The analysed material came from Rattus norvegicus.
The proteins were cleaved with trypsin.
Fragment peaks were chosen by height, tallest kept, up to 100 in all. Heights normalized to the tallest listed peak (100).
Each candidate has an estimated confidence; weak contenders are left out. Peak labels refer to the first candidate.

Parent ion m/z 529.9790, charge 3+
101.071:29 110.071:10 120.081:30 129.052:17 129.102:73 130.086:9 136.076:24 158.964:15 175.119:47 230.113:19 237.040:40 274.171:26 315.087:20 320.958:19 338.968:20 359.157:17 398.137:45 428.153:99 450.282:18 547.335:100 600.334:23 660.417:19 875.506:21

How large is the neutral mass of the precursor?
1586.915 Da, where the mass equals 3 times (m/z − 1.00728).

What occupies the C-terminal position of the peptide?
Residue: arginine (R).

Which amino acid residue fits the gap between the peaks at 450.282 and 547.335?
Spacing 97.053 -> proline (P), residue mass 97.053.

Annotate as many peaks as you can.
[(547.335, "y4"), (175.119, "y1"), (120.081, "immonium F"), (101.071, "immonium Q"), (274.171, "y4 2+"), (600.334, "b5"), (875.506, "y7"), (660.417, "y5"), (450.282, "y3"), (359.157, "int TQE")]

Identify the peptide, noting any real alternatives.
KTQEILSQLPFKR
Estimated confidence: 99%

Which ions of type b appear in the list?
b5.

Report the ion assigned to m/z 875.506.
That peak, m/z 875.506, is y7: the last 7 residues (SQLPFKR), charge 1+.

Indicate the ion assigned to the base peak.
m/z 547.335, ion y4, the last 4 residues (PFKR), charge 1+.

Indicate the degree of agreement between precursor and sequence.
Calculation gives m/z 529.9788, hence an error of +0.5 ppm.